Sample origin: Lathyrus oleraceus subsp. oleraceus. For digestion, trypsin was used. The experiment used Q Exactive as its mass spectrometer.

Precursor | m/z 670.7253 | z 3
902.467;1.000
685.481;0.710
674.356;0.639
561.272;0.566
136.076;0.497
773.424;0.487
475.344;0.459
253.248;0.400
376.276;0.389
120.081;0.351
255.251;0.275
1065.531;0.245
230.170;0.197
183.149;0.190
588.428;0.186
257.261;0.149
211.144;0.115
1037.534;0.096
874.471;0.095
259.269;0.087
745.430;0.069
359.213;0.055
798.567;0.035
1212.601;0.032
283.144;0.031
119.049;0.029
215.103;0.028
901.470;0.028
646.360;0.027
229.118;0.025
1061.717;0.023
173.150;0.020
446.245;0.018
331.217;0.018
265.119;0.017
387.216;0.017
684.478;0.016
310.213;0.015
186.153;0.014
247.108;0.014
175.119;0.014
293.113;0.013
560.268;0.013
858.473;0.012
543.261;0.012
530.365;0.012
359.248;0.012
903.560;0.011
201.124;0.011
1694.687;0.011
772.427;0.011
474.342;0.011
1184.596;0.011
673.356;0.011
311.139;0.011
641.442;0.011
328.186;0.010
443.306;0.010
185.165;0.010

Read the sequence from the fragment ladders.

The precursor has m/z 670.7253 and charge 3+, which gives a neutral mass of 2009.154 Da.

y series from the C-terminal end, starting value H2O + H+ (19.018):
y1 376.276: +357.258 = K(+229.16)
y2 475.344: +99.068 = V
y3 588.428: +113.084 = L/I
y4 685.481: +97.053 = P
y5 798.567: +113.086 = L/I
From the final y ion to the whole peptide (MH+): 1211.59 = a gap (residues unknown)

b ladder, starting at 1.007 for a proton, read from the N-terminus:
b1 359.213: +358.206 = E with the terminal +229.16
b2 446.245: +87.032 = S
b3 561.272: +115.027 = D
b4 674.356: +113.084 = L/I
b5 773.424: +99.068 = V
b6 902.467: +129.043 = E
b7 1065.531: +163.064 = Y
b8 1212.601: +147.070 = F

Calculated mass 2009.149 Da; matched peptide (+229.16)-ESDLVEYFIPLVK(+229.16). The mass differences alone cannot distinguish L from I.

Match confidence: confident, 99%
Ions assigned: 376.28: y1, 475.34: y2, 588.43: y3, 685.48: y4, 798.57: y5, 359.21: b1, 446.25: b2, 561.27: b3, 674.36: b4, 773.42: b5, 902.47: b6, 1065.53: b7, 1212.60: b8, 359.25: y1-17, 543.26: b3-18, 331.22: a1, 646.36: a4, 745.43: a5, 874.47: a6, 1037.53: a7, 1184.60: a8, 183.15: internal IP-28, 201.12: internal DL-28, 211.14: internal IP, 229.12: internal DL, 265.12: internal EY-28, 283.14: internal YF-28, 293.11: internal EY, 310.21: internal PLV, 311.14: internal YF, 328.19: internal DLV, 120.08: imm. F, 136.08: imm. Y, 230.17: tag ion